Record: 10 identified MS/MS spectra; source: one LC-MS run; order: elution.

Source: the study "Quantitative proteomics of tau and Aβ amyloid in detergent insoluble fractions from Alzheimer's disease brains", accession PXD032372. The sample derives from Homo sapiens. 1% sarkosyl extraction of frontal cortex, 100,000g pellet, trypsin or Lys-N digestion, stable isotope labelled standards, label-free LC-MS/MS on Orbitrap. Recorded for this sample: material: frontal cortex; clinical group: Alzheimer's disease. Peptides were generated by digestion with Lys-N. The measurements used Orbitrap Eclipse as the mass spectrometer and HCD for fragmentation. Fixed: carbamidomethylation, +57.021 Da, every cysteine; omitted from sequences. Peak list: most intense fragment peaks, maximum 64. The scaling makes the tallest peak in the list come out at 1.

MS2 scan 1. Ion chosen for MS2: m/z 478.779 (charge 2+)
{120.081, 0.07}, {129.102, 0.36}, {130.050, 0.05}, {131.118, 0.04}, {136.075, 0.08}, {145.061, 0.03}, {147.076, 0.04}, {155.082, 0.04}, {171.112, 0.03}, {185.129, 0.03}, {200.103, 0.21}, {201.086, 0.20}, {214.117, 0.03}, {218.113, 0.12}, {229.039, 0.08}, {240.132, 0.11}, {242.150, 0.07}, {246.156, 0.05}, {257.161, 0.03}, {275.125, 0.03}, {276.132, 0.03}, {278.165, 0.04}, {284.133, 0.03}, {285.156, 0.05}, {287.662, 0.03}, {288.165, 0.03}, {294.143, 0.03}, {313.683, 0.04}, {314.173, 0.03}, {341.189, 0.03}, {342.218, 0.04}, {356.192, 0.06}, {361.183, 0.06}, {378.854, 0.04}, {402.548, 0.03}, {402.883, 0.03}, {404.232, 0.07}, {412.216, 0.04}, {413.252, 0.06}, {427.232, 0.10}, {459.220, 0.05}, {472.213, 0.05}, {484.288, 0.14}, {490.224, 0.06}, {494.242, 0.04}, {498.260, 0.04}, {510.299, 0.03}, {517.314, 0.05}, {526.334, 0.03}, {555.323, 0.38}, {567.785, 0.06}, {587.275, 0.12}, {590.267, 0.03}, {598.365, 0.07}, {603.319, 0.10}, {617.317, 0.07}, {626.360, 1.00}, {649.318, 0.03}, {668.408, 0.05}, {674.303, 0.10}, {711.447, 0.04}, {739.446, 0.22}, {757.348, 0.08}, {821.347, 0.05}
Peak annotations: 218.113 -> y2 +QA, 342.218 -> b4, 413.252 -> b5 +A, 484.288 -> b6 +A, 555.323 -> b7 +A, 278.165 -> b7^2, 626.360 -> b8 +A, 313.683 -> b8^2, 739.446 -> b9 +L, 200.103 -> y2-18, 201.086 -> y2-17, 314.173 -> y3-17, 598.365 -> a8, 711.447 -> a9, 185.129 -> internal AL, 214.117 -> internal AAA, 242.150 -> internal LQ, 285.156 -> internal AAAA
Interpretation: KAAAAAAALQA 0.99
Backbone bonds with an ion: 6 of 10; Organism: Homo sapiens; Measured neutral mass: 955.543 Da
Likely also present: KQFLSETEKM[Oxidation]SPEDRA (4+), giving 246.156 -> y2, 257.161 -> b2, 361.183 -> y3, 404.232 -> b3, 490.224 -> y4, 517.314 -> b4, 587.275 -> y5, 821.347 -> y7

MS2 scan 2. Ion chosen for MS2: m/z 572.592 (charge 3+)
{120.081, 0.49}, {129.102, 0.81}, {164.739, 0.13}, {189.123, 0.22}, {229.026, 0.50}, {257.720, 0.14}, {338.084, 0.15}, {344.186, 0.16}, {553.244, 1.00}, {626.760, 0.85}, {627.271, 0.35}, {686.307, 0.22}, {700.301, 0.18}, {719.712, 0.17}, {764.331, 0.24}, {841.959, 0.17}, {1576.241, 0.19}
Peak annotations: 189.123 -> y2 +IG, 344.186 -> b3 +KQS, 553.244 -> b10^2, 626.760 -> b11^2 +M[Oxidation], 700.301 -> b12^2 +F, 764.331 -> b13^2 +Q, 120.081 -> b2-18^2
Interpretation: KQSSSSRDDNM[Oxidation]FQIG 0.90
Backbone bonds with an ion: 5 of 14; Organism: Homo sapiens; Measured neutral mass: 1714.754 Da

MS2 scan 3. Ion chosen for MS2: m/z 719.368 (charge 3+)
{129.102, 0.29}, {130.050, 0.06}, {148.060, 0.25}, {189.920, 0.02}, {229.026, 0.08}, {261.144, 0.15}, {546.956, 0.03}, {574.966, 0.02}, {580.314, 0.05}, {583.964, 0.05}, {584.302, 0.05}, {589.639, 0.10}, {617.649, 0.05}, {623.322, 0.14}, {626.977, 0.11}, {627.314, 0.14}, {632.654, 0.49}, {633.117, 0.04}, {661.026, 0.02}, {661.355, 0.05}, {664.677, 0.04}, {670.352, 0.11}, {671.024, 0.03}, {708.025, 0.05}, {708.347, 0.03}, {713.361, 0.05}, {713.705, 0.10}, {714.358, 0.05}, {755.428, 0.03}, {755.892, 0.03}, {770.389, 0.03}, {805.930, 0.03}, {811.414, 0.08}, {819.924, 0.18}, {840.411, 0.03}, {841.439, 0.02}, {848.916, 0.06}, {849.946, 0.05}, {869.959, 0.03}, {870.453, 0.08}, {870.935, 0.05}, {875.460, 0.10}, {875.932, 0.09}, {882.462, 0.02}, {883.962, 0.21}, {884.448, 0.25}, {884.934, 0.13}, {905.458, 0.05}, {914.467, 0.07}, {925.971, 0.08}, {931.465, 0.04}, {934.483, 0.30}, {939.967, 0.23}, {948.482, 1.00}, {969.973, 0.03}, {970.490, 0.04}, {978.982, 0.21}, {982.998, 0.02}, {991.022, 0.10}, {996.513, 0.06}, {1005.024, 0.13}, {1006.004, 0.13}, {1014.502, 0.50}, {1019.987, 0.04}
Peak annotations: 148.060 -> y1 +E, 261.144 -> y2 +L, 849.946 -> y14^2, 914.467 -> y15^2 +E, 978.982 -> y16^2 +E, 1014.502 -> y17^2 +A, 819.924 -> b14^2, 883.962 -> b15^2 +Q, 948.482 -> b16^2 +E, 1005.024 -> b17^2 +L, 130.050 -> y1-18, 905.458 -> y15-18^2, 969.973 -> y16-18^2, 811.414 -> b14-17^2, 939.967 -> b16-17^2, 996.513 -> b17-17^2, 713.361 -> precursor-18^3
Interpretation: KAEEQAVRQRELAEQELE 0.90
Backbone bonds with an ion: 8 of 17; Organism: Homo sapiens; Measured neutral mass: 2155.082 Da

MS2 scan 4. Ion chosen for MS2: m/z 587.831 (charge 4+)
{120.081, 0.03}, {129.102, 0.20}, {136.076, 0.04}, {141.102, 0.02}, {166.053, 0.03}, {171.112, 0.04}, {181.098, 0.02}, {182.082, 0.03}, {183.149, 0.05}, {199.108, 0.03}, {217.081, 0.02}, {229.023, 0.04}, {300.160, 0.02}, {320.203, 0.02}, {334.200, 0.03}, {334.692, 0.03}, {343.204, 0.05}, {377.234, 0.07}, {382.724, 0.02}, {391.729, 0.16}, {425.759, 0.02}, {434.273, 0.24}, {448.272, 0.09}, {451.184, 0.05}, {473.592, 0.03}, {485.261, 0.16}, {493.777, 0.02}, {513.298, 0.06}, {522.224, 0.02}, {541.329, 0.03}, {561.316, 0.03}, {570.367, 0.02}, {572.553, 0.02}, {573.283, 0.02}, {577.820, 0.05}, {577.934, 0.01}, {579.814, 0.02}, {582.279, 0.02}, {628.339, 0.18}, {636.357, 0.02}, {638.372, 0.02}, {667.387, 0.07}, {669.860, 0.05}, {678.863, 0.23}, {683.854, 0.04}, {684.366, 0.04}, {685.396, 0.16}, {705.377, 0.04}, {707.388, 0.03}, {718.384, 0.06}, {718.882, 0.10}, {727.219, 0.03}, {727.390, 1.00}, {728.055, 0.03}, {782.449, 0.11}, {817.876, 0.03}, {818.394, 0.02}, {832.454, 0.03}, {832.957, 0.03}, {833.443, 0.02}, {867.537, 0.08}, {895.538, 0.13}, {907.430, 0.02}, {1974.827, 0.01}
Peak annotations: 513.298 -> y9^2, 577.820 -> y10^2 +E, 628.339 -> y11^2 +T, 678.863 -> y12^2 +T, 727.390 -> y13^2 +P, 485.261 -> y13^3, 832.454 -> y15^2 +PI, 570.367 -> b5, 685.396 -> b6 +D, 343.204 -> b6^2, 782.449 -> b7 +P, 391.729 -> b7^2, 895.538 -> b8 +I, 448.272 -> b8^2, 636.357 -> y5-17, 707.388 -> y6-17, 669.860 -> y12-18^2, 718.384 -> y13-18^2, 718.882 -> y13-17^2, 667.387 -> b6-18, 334.200 -> b6-18^2, 334.692 -> b6-17^2, 382.724 -> b7-18^2, 867.537 -> a8, 171.112 -> internal PT-28, 181.098 -> internal PT-18, 199.108 -> internal PT, 217.081 -> internal TD, 832.957 -> y15^2 13C
Interpretation: KARLTDPIPTTETSIAPRQRP 0.90
Backbone bonds with an ion: 8 of 20; Organism: Homo sapiens; Measured neutral mass: 2347.295 Da

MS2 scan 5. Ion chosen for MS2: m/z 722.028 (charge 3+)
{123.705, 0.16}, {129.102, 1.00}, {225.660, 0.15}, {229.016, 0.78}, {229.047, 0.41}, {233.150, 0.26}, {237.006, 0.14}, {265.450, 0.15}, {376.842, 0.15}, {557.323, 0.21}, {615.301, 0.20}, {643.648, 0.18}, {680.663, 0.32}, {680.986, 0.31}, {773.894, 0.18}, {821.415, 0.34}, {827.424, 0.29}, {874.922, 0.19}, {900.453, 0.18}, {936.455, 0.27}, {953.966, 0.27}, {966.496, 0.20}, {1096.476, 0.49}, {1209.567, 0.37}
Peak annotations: 821.415 -> y7, 936.455 -> y8 +D, 1096.476 -> y9 +C, 1209.567 -> y10 +L, 953.966 -> y17^2, 827.424 -> b8
Interpretation: KEAAQEAVKLCDSYEIRPG 0.90
Backbone bonds with an ion: 6 of 18; Organism: Homo sapiens; Measured neutral mass: 2163.062 Da

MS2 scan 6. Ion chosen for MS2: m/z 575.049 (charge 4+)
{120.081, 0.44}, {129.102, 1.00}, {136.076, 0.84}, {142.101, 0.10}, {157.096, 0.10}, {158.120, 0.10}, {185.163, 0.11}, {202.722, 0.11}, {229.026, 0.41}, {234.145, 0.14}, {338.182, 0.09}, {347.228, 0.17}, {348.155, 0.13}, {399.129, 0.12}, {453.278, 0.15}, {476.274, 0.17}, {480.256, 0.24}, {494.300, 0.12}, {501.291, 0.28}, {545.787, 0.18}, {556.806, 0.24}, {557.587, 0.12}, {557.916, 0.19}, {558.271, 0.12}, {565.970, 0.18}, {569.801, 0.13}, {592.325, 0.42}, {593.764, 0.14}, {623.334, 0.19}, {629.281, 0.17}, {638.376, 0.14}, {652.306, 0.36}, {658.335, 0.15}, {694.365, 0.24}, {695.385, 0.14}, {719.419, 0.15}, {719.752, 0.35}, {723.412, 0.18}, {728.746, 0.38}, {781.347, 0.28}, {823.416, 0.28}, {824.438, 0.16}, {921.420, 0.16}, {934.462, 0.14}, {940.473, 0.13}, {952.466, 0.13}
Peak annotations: 234.145 -> y2 +SK, 347.228 -> y3 +I, 476.274 -> y4 +E, 623.334 -> y5 +F, 823.416 -> y7 +EA, 129.102 -> b2^2 +KK, 556.806 -> b10^2, 592.325 -> b11^2 +A, 348.155 -> internal EAF, 120.081 -> F immonium, 136.076 -> Y immonium
Interpretation: KKGIVDQSQQAYQEAFEISK 0.90
Backbone bonds with an ion: 8 of 19; Organism: Homo sapiens; Measured neutral mass: 2296.167 Da

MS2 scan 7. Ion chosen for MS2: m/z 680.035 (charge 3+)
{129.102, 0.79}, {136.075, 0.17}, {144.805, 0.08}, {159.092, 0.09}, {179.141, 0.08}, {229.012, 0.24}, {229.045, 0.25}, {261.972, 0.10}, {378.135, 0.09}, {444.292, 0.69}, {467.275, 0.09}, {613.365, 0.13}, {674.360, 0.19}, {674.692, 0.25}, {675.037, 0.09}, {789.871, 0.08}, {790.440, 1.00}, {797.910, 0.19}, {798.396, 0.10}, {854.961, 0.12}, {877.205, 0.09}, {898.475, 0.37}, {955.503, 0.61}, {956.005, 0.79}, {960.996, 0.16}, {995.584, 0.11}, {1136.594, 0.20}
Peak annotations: 444.292 -> y4, 790.440 -> y14^2, 854.961 -> y15^2 +E, 898.475 -> y16^2 +S, 955.503 -> y17^2 +N, 797.910 -> b14^2, 674.360 -> precursor-17^3, 674.692 -> precursor-17^3 13C, 956.005 -> y17^2 13C
Interpretation: KNSEPEEVIPSRLDIRVG 0.90
Backbone bonds with an ion: 5 of 17; Organism: Homo sapiens; Measured neutral mass: 2037.083 Da

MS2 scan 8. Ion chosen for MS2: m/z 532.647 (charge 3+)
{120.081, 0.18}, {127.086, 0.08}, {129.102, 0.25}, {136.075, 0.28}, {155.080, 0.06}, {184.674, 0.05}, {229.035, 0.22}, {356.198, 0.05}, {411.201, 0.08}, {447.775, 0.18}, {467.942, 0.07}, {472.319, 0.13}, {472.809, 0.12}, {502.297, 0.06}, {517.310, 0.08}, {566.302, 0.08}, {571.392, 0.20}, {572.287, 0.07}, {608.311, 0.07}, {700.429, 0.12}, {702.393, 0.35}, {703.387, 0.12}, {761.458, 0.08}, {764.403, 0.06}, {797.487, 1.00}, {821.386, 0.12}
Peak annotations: 472.319 -> y4, 571.392 -> y5 +V, 700.429 -> y6 +E, 797.487 -> y7 +P, 447.775 -> y8^2 +P, 517.310 -> b4, 702.393 -> b6 +QG, 120.081 -> b2-18^2, 127.086 -> internal GP-28, 155.080 -> internal GP
Interpretation: KQFIQGPPEVIRAL 0.90
Backbone bonds with an ion: 6 of 13; Organism: Homo sapiens; Measured neutral mass: 1594.919 Da

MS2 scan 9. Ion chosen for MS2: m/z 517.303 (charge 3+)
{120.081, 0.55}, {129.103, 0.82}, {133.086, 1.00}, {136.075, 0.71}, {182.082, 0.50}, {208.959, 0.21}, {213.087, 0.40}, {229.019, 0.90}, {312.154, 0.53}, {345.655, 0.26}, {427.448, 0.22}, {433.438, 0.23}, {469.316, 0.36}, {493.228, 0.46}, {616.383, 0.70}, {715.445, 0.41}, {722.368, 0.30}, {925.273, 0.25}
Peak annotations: 182.082 -> y1 +Y, 493.228 -> y4 +PDV, 722.368 -> y6 +TK, 469.316 -> b4, 616.383 -> b5 +F, 715.445 -> b6 +V, 213.087 -> internal PD, 312.154 -> internal PDV, 120.081 -> F immonium, 136.075 -> Y immonium
Interpretation: KNILFVITKPDVY 0.99
Backbone bonds with an ion: 6 of 12; Measured neutral mass: 1548.887 Da

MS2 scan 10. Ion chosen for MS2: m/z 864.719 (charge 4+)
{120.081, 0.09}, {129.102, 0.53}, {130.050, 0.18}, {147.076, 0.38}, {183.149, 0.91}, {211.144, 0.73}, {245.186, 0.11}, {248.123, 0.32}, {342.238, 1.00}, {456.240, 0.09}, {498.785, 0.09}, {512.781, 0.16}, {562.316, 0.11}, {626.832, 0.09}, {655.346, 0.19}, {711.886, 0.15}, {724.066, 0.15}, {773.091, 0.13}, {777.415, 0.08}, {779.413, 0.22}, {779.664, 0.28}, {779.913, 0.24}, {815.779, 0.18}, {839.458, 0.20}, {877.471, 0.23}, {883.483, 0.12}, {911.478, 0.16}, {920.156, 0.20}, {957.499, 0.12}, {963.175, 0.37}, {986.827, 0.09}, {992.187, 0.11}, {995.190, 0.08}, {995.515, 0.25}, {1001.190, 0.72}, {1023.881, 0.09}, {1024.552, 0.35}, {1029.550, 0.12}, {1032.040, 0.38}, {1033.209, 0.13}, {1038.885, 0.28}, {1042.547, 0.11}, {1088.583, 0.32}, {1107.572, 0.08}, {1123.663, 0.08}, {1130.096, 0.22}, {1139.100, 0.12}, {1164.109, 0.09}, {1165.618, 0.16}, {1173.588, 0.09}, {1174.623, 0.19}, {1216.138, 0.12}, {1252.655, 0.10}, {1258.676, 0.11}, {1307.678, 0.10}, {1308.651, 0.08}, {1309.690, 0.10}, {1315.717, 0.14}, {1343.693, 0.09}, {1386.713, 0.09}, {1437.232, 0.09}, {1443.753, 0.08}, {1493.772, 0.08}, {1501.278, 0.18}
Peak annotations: 245.186 -> y2 +IL, 342.238 -> y3 +P, 724.066 -> b20^3, 773.091 -> b21^3 +F, 815.779 -> b22^3 +Q, 1258.676 -> b23^2 +A, 839.458 -> b23^3, 1315.717 -> b24^2 +N, 877.471 -> b24^3, 920.156 -> b25^3 +Q, 963.175 -> b26^3 +E, 1501.278 -> b27^2 +N, 1001.190 -> b27^3, 1038.885 -> b28^3 +L, 1042.547 -> b10-17, 120.081 -> F immonium
Interpretation: KTSATWLALSRIAGLCNRAVFQANQENLPIL 0.90
Backbone bonds with an ion: 10 of 30; Organism: Homo sapiens; Measured neutral mass: 3454.847 Da